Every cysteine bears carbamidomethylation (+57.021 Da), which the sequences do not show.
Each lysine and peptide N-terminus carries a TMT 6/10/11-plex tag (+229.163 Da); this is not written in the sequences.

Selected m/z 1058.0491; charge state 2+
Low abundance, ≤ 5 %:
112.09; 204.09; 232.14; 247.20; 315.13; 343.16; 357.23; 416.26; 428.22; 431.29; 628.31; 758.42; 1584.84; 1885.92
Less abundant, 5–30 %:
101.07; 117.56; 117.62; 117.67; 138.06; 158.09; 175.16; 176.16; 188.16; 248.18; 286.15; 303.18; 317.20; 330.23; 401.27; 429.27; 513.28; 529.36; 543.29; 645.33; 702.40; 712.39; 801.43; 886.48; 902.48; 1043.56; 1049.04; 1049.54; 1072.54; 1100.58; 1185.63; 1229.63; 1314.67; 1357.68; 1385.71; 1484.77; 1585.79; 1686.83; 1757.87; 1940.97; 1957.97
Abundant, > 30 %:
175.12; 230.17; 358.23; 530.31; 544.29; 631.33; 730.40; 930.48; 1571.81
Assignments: 175.12 = y1 +R | 303.18 = y2 +Q | 416.26 = y3 +L | 530.31 = y4 +N | 645.33 = y5 +D | 758.42 = y6 +I | 886.48 = y7 +Q | 1072.54 = y9 +GE | 1185.63 = y10 +L | 1314.67 = y11 +E | 1385.71 = y12 +A | 1484.77 = y13 +V | 1571.81 = y14 +S | 1686.83 = y15 +D | 1757.87 = y16 +A | 358.23 = b1 +Q | 429.27 = b2 +A | 544.29 = b3 +D | 631.33 = b4 +S | 730.40 = b5 +V | 801.43 = b6 +A | 930.48 = b7 +E | 1043.56 = b8 +L | 1100.58 = b9 +G | 1229.63 = b10 +E | 1357.68 = b11 +Q | 1585.79 = b13 +ID | 1940.97 = b16 +NLQ | 158.09 = y1-NH3 | 286.15 = y2-NH3 | 513.28 = y4-NH3 | 628.31 = y5-NH3 | 712.39 = b5-H2O | 330.23 = a1 | 401.27 = a2 | 702.40 = a5 | 902.48 = a7 | 1049.04 = p-H2O++ | 1049.54 = p-NH3++ | 315.13 = internal GEQ | 343.16 = internal IDN | 428.22 = internal LGEQ | 101.07 = Q immonium | 112.09 = R-NH3 immonium | 230.17 = tag ion
Matches:
#1 QADSVAELGEQIDNLQR (99%)
Formula: C85[13C]4H148N25[15N]O33 | Calculated monoisotopic mass: 2114.0807 Da | Precursor mass error: +1.4 ppm | Intensity explained: 87% | Bonds covered: 16 of 16 | Order not fixed by the main ion series: none

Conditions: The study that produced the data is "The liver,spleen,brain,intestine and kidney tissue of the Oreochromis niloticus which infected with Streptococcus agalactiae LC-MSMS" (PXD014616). The sample analysed here came from Oreochromis niloticus niloticus. Nile tilapia were infected with a virulent Streptococcus agalactiae strain (HN016) or its attenuated passage-derived strain (YM001), alongside uninfected controls, to study how the pathogen causes acute meningitis. Host tissues were analysed by TMT-labelled quantitative proteomics with high-pH peptide fractionation. The digestion used trypsin. The peptide ions were fragmented by HCD; the mass spectrometer was Q Exactive.